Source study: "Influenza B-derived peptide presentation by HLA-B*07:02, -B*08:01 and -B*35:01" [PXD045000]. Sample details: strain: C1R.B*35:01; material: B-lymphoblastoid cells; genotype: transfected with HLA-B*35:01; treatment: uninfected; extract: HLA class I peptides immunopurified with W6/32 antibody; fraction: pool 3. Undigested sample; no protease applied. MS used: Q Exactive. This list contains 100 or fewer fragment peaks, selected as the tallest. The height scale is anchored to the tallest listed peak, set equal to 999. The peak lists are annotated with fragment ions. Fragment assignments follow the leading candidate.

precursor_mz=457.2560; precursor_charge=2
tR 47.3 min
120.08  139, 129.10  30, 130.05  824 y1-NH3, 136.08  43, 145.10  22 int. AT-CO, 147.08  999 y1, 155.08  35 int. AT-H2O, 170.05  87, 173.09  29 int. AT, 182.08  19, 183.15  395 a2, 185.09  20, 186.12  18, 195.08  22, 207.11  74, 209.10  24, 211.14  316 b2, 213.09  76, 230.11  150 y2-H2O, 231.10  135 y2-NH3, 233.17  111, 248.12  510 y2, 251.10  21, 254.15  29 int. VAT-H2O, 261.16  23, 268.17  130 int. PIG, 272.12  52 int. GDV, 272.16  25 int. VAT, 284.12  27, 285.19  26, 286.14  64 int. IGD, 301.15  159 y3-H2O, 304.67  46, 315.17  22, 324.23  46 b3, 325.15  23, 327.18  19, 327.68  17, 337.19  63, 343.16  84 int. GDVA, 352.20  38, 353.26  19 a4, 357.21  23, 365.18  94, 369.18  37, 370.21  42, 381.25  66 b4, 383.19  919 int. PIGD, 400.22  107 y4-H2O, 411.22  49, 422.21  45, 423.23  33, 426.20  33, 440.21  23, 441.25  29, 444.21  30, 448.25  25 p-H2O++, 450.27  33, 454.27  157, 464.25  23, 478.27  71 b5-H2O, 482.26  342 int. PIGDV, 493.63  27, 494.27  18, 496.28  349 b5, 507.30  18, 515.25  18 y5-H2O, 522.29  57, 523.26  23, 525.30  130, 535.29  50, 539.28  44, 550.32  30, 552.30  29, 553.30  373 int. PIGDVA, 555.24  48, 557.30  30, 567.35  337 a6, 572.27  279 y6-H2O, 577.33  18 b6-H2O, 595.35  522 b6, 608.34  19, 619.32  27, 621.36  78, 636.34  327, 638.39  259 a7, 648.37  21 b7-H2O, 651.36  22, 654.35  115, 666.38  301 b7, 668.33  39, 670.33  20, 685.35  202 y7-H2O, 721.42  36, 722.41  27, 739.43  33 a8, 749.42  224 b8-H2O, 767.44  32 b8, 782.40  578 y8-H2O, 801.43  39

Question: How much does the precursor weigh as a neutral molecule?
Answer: (m/z − 1.00728) × 2 = 912.497 Da.

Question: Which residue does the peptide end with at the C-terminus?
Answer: Q, that is, glutamine.

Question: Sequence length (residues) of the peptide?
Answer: 9 residues in total.

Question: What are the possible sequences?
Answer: {"LPIGDVATQ": 0.99}